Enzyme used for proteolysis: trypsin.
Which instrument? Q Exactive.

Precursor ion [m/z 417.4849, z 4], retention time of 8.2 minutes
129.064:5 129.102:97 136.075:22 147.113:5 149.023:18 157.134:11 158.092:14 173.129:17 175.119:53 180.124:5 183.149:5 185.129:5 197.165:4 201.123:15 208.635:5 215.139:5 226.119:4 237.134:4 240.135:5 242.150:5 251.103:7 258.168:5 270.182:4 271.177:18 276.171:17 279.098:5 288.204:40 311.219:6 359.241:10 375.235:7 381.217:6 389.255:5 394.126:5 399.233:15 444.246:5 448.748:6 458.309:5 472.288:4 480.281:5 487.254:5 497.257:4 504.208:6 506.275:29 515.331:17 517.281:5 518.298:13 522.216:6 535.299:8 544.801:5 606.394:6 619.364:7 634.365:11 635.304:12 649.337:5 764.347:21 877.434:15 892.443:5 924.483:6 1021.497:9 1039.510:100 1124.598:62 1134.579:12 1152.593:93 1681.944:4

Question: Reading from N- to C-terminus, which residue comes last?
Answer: R, arginine.

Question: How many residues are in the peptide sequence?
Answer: The peptide is 14 residues long.

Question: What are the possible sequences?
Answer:
- FKLEKDYDLVGALR (98%)

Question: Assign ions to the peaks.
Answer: 129.064 = internal GA, 136.075 = immonium Y, 157.134 = internal AL-28, 158.092 = y1-17, 175.119 = y1, 180.124 = y3^2, 185.129 = internal AL, 208.635 = y4^2, 242.150 = internal GAL, 251.103 = internal DY-28, 258.168 = y5^2, 270.182 = internal LVG, 271.177 = y2-17, 276.171 = b2, 279.098 = internal DY, 288.204 = y2, 359.241 = y3, 381.217 = b6^2, 389.255 = b3, 394.126 = internal DYD, 399.233 = y4-17, 515.331 = y5, 518.298 = b4, 522.216 = internal KDYD, 924.483 = b7, 1021.497 = b8-18, 1039.510 = b8, 1124.598 = a9, 1134.579 = b9-18, 1152.593 = b9

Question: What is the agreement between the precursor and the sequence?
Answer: Expected m/z 417.4845; deviation +0.9 ppm.

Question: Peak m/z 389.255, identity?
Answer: The ion b3 accounts for m/z 389.255: the first 3 residues (FKL), charge 1+.

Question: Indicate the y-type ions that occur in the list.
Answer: y1, y2, y3, y4 and y5.

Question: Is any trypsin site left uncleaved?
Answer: 2 missed, following K2 and K5.